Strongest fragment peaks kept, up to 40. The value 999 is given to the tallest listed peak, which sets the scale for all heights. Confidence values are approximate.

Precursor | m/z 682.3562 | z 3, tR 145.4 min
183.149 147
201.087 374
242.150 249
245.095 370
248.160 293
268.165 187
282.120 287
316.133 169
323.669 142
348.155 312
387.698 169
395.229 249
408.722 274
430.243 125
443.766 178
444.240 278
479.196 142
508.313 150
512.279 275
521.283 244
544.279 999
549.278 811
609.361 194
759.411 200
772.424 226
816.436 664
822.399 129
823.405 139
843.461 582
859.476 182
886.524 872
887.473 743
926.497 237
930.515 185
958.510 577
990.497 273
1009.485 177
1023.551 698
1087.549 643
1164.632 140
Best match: SGHPGLPLGAAPM(+15.99)AYTLFTK [0.99]
Molecular formula: C94H145N23O26S | Error: +0.8 ppm | Bonds covered: 14 of 19 | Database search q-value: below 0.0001 | Protein's organism: Chlorobaculum tepidum
Peak annotations:
248.16,y2
395.23,y3
508.31,y4
609.36,y5
772.42,y6
843.46,y7
990.50,y8
1087.55,y9
544.28,y9^2
282.12,b3
549.28,b6
323.67,b7^2
759.41,b8
816.44,b9
408.72,b9^2
887.47,b10
444.24,b10^2
958.51,b11
926.50,y8-CH4SO
1023.55,y9-CH4SO
512.28,y9-CH4SO^2
521.28,a6
859.48,a10
930.52,a11
242.15,int. LGA
245.10,int. PM(+15.99)
268.17,int. PGL
316.13,int. APM(+15.99)
Probable co-eluting peptide: AEFMPSLVETLK/2 at m/z 682.86, with b2 201.09, b3 348.16, b4 479.20, y8 886.52, y10 1164.63

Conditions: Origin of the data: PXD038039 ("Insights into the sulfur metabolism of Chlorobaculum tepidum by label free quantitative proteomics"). Origin (species): Chlorobaculum tepidum TLS. Sample conditions: material: whole cell lysate; time: 40 hours post incubation. The proteins had been digested by trypsin. Acquired with HCD fragmentation.